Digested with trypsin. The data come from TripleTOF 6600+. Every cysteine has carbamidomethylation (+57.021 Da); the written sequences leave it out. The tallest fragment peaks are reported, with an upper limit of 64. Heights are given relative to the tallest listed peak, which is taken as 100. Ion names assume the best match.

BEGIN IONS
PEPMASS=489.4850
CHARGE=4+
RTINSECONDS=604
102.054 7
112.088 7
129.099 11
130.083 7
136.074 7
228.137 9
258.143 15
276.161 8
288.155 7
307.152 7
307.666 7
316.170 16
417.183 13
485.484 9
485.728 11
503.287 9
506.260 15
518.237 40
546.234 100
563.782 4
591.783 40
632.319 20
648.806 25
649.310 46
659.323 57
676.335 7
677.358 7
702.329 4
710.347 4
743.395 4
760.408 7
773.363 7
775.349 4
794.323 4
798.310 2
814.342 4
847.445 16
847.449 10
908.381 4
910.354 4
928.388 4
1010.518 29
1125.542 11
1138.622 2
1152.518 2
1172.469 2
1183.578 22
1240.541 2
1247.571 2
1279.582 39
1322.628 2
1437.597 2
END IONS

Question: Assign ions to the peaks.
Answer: y4 = 503.287; y5 +E = 632.319; y6 +K = 760.408; y7 +S = 847.449; y8 +Y = 1010.518; y9 +D = 1125.542; y10(2+) +G = 591.783; y11(2+) +N = 648.806; b2 +MR = 288.155; b3 +E = 417.183; b4 +E = 546.234; b5 +L = 659.323; b6 +N = 773.363; y2-H2O = 258.143; y5-H2O(2+) = 307.666; y6-NH3 = 743.395; y11-NH3 = 1279.582; b8-NH3 = 928.388; a4 = 518.237; Imm-E = 102.054; Imm-R-NH3 = 112.088; Imm-Y = 136.074

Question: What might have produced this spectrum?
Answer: MREELNGDYSKENIEK (high, 99%)

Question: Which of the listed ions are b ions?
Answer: b2, b3, b4, b5 and b6.

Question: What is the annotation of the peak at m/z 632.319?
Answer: You are looking at y5 at m/z 632.319, which corresponds to the last 5 residues (ENIEK), charge 1+.

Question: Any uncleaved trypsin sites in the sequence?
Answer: missed=2; after R2 and K11.